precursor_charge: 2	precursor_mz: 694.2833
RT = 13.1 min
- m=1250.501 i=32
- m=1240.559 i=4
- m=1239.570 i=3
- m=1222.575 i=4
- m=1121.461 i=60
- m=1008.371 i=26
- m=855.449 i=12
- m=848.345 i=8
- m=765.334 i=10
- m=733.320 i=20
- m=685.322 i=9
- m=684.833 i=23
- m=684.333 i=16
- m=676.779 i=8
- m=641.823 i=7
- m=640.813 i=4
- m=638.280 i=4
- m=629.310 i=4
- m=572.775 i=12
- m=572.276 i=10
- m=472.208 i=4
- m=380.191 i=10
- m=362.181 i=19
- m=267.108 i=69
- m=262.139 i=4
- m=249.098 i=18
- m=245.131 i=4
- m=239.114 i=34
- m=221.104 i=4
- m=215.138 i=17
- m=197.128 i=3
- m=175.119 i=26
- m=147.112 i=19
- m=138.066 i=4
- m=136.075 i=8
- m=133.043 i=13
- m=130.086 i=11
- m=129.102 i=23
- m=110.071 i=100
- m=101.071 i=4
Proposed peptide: HELC(+57.02)DNFC(+57.02)HR - 99%
Formula: C56H82N20O18S2 | Share of listed intensity explained: 66% | Bond coverage: 7 of 9 | Observed mass: 1386.552 Da
Identified fragments: {"175.119": "y1", "472.208": "y3", "733.320": "y5", "848.345": "y6", "1008.371": "y7", "1121.461": "y8", "1250.501": "y9", "267.108": "b2", "380.191": "b3", "249.098": "b2-H2O", "362.181": "b3-H2O", "239.114": "a2", "110.071": "imm. H", "133.043": "imm. C(cam)"}

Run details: Taxonomy: Homo sapiens. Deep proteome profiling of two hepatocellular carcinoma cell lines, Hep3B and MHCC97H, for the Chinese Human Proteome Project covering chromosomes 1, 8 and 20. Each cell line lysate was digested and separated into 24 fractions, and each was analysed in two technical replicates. The sample: run type: fraction series; strain: Hep3B; material: cells; health: hepatocellular carcinoma; method: Q Exactive, data-dependent LC-MS/MS; fraction: fraction 22. How were the ions fragmented? By HCD.